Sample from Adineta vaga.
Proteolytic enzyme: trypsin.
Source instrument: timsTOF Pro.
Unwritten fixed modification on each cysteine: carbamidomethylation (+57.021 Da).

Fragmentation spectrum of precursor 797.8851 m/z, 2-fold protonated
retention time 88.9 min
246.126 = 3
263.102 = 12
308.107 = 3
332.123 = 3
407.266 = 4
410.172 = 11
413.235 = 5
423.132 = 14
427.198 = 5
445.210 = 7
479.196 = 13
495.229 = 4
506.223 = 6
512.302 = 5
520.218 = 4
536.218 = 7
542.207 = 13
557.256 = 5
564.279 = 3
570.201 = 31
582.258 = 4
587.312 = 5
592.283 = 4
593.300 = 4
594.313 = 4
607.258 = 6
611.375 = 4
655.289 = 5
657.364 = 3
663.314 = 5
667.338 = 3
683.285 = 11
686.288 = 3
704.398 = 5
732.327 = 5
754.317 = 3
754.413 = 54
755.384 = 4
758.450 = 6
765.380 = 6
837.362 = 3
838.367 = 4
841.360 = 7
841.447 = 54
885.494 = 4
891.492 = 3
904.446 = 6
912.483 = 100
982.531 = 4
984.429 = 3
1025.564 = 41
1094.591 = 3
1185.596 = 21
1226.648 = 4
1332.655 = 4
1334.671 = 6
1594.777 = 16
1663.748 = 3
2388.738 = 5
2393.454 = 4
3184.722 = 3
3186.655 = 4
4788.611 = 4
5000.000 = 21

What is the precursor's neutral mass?
A neutral mass of 1593.756 Da follows from (m/z − 1.00728) × 2.

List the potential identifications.
FDFCIASPYSFLK
Assignment confidence: firm, 99%

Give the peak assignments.
mz,ion
912.483,y8
841.447,y7
754.413,y6
1025.564,y9
570.201,b4
1185.596,y10
423.132,DFC internal
542.207,a4
263.102,b2
683.285,b5
410.172,b3
841.360,b7
536.218,DFCI internal
655.289,a5
1332.655,y11
593.300,y10^2+
407.266,y3
308.107,FC internal
657.364,y5
754.317,b6

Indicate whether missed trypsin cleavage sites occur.
The peptide contains none.

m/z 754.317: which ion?
m/z 754.317 is identified as b6, representing the first 6 residues (FDFCIA), charge 1+.

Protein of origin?
Cyclin-K (JYZ213_LOCUS16616, A0A814HL46, Adineta steineri), residues 136 to 148 (shared; other genes: 5).